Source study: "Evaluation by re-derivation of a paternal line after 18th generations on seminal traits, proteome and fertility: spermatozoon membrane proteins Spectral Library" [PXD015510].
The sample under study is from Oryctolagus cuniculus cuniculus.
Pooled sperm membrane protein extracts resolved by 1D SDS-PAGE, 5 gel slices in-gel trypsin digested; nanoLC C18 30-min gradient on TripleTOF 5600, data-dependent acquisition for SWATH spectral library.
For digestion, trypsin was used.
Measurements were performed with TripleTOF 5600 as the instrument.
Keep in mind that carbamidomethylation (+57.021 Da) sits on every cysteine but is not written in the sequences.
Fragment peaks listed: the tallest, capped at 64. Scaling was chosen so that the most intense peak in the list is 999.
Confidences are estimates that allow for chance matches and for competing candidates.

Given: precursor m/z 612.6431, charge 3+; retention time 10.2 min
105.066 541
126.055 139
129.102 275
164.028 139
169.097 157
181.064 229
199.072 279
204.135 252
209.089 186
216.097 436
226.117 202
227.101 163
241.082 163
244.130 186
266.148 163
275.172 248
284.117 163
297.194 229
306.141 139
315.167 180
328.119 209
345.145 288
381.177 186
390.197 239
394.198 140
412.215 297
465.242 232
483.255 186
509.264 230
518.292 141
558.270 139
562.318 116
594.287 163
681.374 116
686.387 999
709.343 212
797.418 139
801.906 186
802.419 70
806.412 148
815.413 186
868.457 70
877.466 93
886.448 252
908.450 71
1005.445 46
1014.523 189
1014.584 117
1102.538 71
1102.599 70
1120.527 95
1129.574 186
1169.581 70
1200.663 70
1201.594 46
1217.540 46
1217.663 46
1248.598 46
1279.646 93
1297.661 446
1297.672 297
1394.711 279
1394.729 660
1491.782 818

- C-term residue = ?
  That is lysine (K).

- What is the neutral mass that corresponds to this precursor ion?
  The m/z less the proton mass (1.00728), all multiplied by 3, is 1834.907 Da.

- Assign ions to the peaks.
  y2 +GK 204.135
y3 +A 275.172
y4 +D 390.197
y5 +K 518.292
y7 +PA 686.387
y8 +E 815.413
y9 +A 886.448
y11 +DK 1129.574
y13 +PA 1297.672
y14 +P 1394.729
y15 +P 1491.782
b2 +SQ 216.097
b3 +E 345.145
y1-H2O 129.102
y8-H2O 797.418
y9-H2O 868.457
y13-H2O 1279.646
y16-H2O++ 801.906
b2-NH3 199.072
b3-NH3 328.119
PA internal 169.097
EP internal 227.101
DK internal 244.130
PPA internal 266.148
PAK internal 297.194
ADK internal 315.167
PPAD internal 381.177
PADK internal 412.215
PADKA internal 483.255

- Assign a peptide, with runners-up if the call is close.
  * SQEPPPADKAEPAKDAGK 99%

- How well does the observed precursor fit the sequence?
  The theoretical value, m/z 612.6426, yields a relative error of +0.7 ppm.

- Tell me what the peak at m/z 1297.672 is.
  m/z 1297.672, ion y13, the last 13 residues (PADKAEPAKDAGK), charge 1+.